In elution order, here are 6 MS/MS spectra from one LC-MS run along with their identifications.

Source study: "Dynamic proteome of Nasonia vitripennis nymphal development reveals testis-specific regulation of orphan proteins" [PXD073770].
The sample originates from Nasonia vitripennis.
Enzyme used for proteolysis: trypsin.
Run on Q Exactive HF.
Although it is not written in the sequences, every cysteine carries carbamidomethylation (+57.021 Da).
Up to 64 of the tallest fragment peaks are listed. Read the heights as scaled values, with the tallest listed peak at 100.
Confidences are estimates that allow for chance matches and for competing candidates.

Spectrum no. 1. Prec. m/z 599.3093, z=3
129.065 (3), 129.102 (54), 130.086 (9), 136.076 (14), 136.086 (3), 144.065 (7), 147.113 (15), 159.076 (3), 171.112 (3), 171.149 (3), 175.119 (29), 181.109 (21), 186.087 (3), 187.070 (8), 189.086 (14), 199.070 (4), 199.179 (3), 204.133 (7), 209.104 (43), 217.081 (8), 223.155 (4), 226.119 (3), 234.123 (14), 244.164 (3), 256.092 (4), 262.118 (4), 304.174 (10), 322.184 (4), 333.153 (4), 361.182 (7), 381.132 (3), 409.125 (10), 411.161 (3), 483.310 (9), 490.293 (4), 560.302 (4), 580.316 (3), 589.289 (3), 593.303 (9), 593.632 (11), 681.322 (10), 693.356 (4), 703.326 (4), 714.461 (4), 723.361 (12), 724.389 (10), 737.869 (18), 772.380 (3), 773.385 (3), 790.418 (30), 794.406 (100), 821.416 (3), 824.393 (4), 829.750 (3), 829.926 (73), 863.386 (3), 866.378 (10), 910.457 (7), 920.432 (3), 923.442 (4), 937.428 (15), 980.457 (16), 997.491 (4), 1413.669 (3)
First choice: HALLNRVENATSEADR
Est. probability: 0.90
Next best: -
Calculated mass: 1794.8973 Da
Bonds covered: 7 of 15
Identified fragments:
| m/z | ion |
|---|---|
| 175.119 | y1 +R |
| 361.182 | y3 +AD |
| 863.386 | y8 |
| 681.322 | y12++ |
| 737.869 | y13++ +L |
| 794.406 | y14++ +L |
| 829.926 | y15++ +A |
| 209.104 | b2 +HA |
| 322.184 | b3 +L |
| 821.416 | y15-NH3++ |
| 304.174 | b3-H2O |
| 181.109 | a2 |
| 593.303 | precursor-H2O+++ |
| 593.632 | precursor-NH3+++ |
| 159.076 | internal AD-CO |
| 186.087 | internal NA |
| 187.070 | internal AD |
| 189.086 | internal TS |
| 199.070 | internal SE-H2O |
| 217.081 | internal SE |

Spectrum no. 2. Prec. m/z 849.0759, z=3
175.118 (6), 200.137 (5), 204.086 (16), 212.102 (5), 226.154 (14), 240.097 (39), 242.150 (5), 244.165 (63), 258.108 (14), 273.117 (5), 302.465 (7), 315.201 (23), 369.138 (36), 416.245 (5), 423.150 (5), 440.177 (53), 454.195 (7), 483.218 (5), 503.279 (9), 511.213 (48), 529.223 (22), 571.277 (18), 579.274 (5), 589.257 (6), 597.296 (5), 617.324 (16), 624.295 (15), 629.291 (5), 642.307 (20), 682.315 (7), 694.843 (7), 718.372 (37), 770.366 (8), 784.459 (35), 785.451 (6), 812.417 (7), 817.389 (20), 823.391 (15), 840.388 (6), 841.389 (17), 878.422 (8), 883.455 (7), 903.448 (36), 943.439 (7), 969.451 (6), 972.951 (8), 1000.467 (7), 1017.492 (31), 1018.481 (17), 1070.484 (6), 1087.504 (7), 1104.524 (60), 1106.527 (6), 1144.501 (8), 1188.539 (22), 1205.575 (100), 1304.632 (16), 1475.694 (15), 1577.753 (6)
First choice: EQEAALQAQTGNVTSNGQTNSTAPK
Est. probability: 0.99
Next best: -
Calculated mass: 2544.2052 Da
Bonds covered: 18 of 24
Identified fragments:
| m/z | ion |
|---|---|
| 244.165 | y2 +PK |
| 315.201 | y3 +A |
| 416.245 | y4 +T |
| 503.279 | y5 +S |
| 617.324 | y6 +N |
| 718.372 | y7 +T |
| 903.448 | y9 +GQ |
| 1017.492 | y10 +N |
| 1104.524 | y11 +S |
| 1205.575 | y12 +T |
| 1304.632 | y13 +V |
| 1475.694 | y15 +GN |
| 258.108 | b2 +EQ |
| 529.223 | b5 +EAA |
| 642.307 | b6 +L |
| 770.366 | b7 +Q |
| 841.389 | b8 +A |
| 969.451 | b9 +Q |
| 226.154 | y2-H2O |
| 1000.467 | y10-NH3 |
| 1087.504 | y11-NH3 |
| 1188.539 | y12-NH3 |
| 943.439 | y19-H2O++ |
| 240.097 | b2-H2O |
| 369.138 | b3-H2O |
| 440.177 | b4-H2O |
| 511.213 | b5-H2O |
| 624.295 | b6-H2O |
| 823.391 | b8-H2O |
| 242.150 | internal LQ |
| 273.117 | internal TGN |

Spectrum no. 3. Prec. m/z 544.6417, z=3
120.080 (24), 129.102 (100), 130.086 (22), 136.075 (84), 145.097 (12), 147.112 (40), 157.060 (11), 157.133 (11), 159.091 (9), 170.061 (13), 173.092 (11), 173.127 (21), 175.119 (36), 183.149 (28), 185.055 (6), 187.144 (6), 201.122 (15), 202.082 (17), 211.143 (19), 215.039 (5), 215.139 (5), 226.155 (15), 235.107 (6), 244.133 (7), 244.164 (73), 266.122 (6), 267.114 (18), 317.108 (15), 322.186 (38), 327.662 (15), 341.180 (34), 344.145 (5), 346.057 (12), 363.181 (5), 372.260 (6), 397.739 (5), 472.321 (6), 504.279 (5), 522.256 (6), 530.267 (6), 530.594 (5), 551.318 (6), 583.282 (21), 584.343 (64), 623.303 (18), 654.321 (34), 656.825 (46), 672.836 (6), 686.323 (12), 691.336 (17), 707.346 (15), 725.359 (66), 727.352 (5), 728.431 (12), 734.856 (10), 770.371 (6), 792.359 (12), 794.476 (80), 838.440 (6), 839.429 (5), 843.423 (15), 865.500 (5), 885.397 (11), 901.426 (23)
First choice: HSVSTAAALPLPDKPK
Est. probability: 0.99
Next best: -
Calculated mass: 1630.9043 Da
Bonds covered: 8 of 15
Identified fragments:
| m/z | ion |
|---|---|
| 147.112 | y1 +K |
| 244.164 | y2 +P |
| 372.260 | y3 +K |
| 584.343 | y5 +PD |
| 794.476 | y7 +PL |
| 397.739 | y7++ |
| 583.282 | b6 |
| 654.321 | b7 +A |
| 327.662 | b7++ |
| 725.359 | b8 +A |
| 363.181 | b8++ |
| 838.440 | b9 +L |
| 129.102 | y1-H2O |
| 130.086 | y1-NH3 |
| 226.155 | y2-H2O |
| 707.346 | b8-H2O |
| 341.180 | internal PDK |
| 551.318 | internal PLPDK |

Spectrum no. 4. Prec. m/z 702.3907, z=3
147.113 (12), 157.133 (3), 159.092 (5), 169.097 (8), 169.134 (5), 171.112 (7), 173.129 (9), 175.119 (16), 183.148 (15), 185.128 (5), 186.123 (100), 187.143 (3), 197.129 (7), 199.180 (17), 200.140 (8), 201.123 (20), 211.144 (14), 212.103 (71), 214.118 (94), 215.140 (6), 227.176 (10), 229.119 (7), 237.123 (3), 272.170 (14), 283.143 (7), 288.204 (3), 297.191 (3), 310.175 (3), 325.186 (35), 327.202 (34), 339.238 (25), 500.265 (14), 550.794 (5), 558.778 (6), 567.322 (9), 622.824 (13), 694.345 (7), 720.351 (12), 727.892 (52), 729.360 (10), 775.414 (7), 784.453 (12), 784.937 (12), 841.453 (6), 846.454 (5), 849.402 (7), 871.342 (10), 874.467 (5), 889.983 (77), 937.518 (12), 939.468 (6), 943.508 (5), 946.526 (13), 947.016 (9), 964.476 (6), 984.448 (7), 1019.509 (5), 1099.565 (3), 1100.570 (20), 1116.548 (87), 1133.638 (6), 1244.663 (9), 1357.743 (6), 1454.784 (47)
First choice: NVIPNIPIKPGLEGYPMPR
Est. probability: 0.99
Next best: -
Calculated mass: 2104.1503 Da
Bonds covered: 13 of 18
Identified fragments:
| m/z | ion |
|---|---|
| 175.119 | y1 +R |
| 272.170 | y2 +P |
| 500.265 | y4 +PM |
| 720.351 | y6 +GY |
| 849.402 | y7 +E |
| 1019.509 | y9 +GL |
| 1116.548 | y10 +P |
| 558.778 | y10++ |
| 622.824 | y11++ +K |
| 1357.743 | y12 +I |
| 1454.784 | y13 +P |
| 727.892 | y13++ |
| 841.453 | y15++ +NI |
| 889.983 | y16++ +P |
| 946.526 | y17++ +I |
| 214.118 | b2 +NV |
| 327.202 | b3 +I |
| 937.518 | y17-H2O++ |
| 310.175 | b3-NH3 |
| 186.123 | a2 |
| 171.112 | internal GL |
| 183.148 | internal IP-CO |
| 211.144 | internal IP |
| 212.103 | internal PN |
| 325.186 | internal IPN |
| 339.238 | internal PIK |

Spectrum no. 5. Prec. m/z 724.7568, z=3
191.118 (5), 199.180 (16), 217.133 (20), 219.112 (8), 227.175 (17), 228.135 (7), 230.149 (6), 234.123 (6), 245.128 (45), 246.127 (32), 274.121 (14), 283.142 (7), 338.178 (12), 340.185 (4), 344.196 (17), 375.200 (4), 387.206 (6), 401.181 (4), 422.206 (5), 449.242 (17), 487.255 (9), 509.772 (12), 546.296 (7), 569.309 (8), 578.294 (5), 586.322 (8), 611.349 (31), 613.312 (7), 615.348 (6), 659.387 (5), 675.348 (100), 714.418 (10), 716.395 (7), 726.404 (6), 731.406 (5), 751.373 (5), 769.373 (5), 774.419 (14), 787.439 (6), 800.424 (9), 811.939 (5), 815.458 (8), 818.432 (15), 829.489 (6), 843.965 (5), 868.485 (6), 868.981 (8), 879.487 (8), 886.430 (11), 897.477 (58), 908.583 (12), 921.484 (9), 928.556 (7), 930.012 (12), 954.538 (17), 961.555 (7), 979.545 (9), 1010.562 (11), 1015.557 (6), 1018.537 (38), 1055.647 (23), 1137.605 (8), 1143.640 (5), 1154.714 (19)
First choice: LLITKPIEFVPFVPGVM(+15.99)QK
Est. probability: 0.99
Next best: -
Calculated mass: 2171.2428 Da
Bonds covered: 9 of 18
Identified fragments:
| m/z | ion |
|---|---|
| 422.206 | y3 +M(+15.99)QK |
| 578.294 | y5 +GV |
| 675.348 | y6 +P |
| 338.178 | y6++ |
| 774.419 | y7 +V |
| 921.484 | y8 +F |
| 1018.537 | y9 +P |
| 509.772 | y9++ |
| 227.175 | b2 +LL |
| 908.583 | b8 |
| 1055.647 | b9 +F |
| 1154.714 | b10 +V |
| 611.349 | y6-CH4SO |
| 954.538 | y9-CH4SO |
| 199.180 | a2 |
| 340.185 | internal PIE |
| 344.196 | internal FVP |
| 401.181 | internal PGVM(+15.99) |
| 487.255 | internal PIEF |
| 586.322 | internal PIEFV |

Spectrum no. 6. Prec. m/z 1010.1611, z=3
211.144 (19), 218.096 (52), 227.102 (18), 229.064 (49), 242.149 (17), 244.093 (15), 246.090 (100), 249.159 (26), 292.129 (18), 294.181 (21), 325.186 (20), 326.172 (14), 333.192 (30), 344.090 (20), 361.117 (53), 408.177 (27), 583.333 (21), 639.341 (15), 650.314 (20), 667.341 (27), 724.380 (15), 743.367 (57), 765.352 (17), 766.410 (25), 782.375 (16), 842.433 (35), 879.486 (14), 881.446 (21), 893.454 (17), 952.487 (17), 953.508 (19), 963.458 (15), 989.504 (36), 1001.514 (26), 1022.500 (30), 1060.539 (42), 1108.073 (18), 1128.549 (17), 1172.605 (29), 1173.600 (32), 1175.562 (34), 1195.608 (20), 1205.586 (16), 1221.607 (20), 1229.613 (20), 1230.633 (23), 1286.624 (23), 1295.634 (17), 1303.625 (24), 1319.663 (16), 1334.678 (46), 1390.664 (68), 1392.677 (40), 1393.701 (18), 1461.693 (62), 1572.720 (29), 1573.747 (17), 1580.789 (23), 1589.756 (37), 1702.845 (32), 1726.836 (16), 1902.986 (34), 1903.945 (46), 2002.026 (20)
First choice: NMDPLNENVVSLLQASQDAFVCHIWK
Est. probability: 0.99
Next best: -
Calculated mass: 3027.4583 Da
Bonds covered: 18 of 25
Identified fragments:
| m/z | ion |
|---|---|
| 333.192 | y2 +WK |
| 583.333 | y4 +HI |
| 743.367 | y5 +C |
| 842.433 | y6 +V |
| 989.504 | y7 +F |
| 1060.539 | y8 +A |
| 1175.562 | y9 +D |
| 1303.625 | y10 +Q |
| 1390.664 | y11 +S |
| 1461.693 | y12 +A |
| 1589.756 | y13 +Q |
| 1702.845 | y14 +L |
| 2002.026 | y17 +VSL |
| 1001.514 | y17++ |
| 1108.073 | y19++ +NV |
| 1172.605 | y20++ +E |
| 1229.613 | y21++ +N |
| 1334.678 | y23++ +PL |
| 246.090 | b2 +NM |
| 361.117 | b3 +D |
| 1572.720 | y13-NH3 |
| 229.064 | b2-NH3 |
| 344.090 | b3-NH3 |
| 218.096 | a2 |
| 211.144 | internal PL |
| 242.149 | internal LQ |
| 244.093 | internal NE |
| 325.186 | internal PLN |
| 326.172 | internal DPL |
| 667.341 | internal PLNENV |